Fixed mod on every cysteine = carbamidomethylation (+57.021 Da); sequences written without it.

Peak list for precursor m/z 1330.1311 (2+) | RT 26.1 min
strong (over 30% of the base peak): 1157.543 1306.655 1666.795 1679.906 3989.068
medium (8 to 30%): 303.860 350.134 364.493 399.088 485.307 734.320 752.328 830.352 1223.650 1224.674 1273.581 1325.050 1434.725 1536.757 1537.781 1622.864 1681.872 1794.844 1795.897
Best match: ITNEM(+15.99)FIQMTQPIFDSLMNVDR - high
PTMs: oxidation on M5
Calculated mass: 2658.2492 Da
Precursor mass error: -0.6 ppm
Matched intensity: 42%
Backbone bonds with an ion: 6 of 21
Matched peaks: 350.13 = int FDS, 734.32 = b6-H2O, 752.33 = b6, 1157.54 = y19-NH3++, 1273.58 = y21++, 1306.66 = y11, 1434.73 = y12, 1666.80 = y14, 1794.84 = y15

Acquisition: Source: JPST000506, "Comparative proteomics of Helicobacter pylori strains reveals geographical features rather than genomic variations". Protease: trypsin.